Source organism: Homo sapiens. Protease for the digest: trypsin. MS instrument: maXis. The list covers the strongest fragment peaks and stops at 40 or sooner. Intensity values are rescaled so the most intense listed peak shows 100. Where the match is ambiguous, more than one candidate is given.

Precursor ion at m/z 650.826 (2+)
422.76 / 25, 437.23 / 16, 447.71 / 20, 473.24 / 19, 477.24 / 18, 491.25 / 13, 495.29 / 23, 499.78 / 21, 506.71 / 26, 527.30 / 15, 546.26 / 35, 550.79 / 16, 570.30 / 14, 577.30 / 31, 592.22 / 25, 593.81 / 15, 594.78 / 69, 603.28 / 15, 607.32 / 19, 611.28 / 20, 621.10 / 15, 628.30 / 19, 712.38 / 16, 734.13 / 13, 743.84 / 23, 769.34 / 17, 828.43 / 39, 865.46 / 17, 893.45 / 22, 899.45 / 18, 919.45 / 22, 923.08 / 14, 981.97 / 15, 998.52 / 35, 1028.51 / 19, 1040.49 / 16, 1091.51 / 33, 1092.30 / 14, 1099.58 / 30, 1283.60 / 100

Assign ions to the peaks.
y4 = 491.25, y5 = 628.30, y7 = 828.43, y8 = 899.45, y9 = 998.52, y10 = 1099.58, y11²⁺ = 607.32, b5 = 473.24, b10 = 1040.49, y5-NH3 = 611.28, b9-H2O = 893.45, b9-NH3²⁺ = 447.71

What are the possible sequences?
1. SNTVASLHTEKN	99%

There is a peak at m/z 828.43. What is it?
That peak, m/z 828.43, is y7: the last 7 residues (SLHTEKN), charge 1+.

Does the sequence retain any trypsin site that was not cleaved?
Yes; the enzyme missed 1, after K11.

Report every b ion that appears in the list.
b5 and b10.